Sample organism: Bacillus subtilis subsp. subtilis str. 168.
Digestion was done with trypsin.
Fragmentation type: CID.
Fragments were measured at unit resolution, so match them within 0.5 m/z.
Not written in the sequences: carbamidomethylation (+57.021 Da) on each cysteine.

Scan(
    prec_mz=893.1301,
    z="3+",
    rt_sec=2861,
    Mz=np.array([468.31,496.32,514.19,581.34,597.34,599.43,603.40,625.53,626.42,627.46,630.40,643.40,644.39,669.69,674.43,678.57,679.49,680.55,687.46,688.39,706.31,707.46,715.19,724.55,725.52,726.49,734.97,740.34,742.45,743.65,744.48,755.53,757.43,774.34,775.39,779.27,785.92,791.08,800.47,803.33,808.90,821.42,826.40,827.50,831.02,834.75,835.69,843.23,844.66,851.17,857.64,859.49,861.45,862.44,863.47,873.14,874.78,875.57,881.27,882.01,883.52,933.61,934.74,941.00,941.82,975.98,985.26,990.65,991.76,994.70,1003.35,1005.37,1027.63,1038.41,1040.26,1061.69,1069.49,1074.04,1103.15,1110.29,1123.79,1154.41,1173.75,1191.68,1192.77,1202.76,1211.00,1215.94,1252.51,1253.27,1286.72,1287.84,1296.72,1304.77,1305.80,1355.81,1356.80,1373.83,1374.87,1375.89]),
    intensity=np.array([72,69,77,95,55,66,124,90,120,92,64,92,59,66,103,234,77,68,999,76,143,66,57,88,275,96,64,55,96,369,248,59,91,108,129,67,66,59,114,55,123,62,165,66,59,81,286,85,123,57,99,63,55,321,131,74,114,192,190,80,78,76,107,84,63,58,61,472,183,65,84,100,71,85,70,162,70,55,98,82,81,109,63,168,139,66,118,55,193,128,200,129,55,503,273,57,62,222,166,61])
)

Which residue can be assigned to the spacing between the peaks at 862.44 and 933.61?
Observed difference: 71.17. Matching residue: alanine (A). Residue mass: 71.04.

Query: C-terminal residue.
Residue: arginine (R).

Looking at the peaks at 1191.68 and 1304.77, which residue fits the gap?
The gap is 113.09, which matches leucine or isoleucine (L/I), residue mass 113.08.

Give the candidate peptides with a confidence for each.
* EQLDLSKYTLLPNTAGASTAEEAVR 99%

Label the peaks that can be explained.
468.31 (b4-H2O), 581.34 (b5-H2O), 599.43 (b5), 603.40 (y5), 674.43 (y6), 687.46 (y14²⁺), 743.65 (y15²⁺), 757.43 (y7-H2O), 775.39 (y7), 808.90 (b14²⁺), 835.69 (b15-H2O²⁺), 844.66 (b15²⁺), 851.17 (y17²⁺), 862.44 (y8), 863.47 (y8 iso1), 873.14 (b16²⁺), 933.61 (y9), 990.65 (y10), 991.76 (y10 iso1), 1038.41 (b20²⁺), 1040.26 (y20²⁺), 1061.69 (y11), 1154.41 (y22²⁺), 1173.75 (b10-H2O), 1191.68 (b10), 1192.77 (b10 iso1), 1211.00 (y23²⁺), 1252.51 (b24²⁺), 1286.72 (b11-H2O), 1287.84 (b11-H2O iso1), 1304.77 (b11), 1305.80 (b11 iso1), 1373.83 (y14), 1374.87 (y14 iso1)

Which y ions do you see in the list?
y5, y6, y7, y8, y9, y10, y11, y14, y15, y17, y20, y22 and y23.

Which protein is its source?
Thiazole synthase (thiG, O31618), residues 59 to 83.

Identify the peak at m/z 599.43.
The peak at m/z 599.43 is b5: the first 5 residues (EQLDL), charge 1+.

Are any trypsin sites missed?
After K7; 1 in total.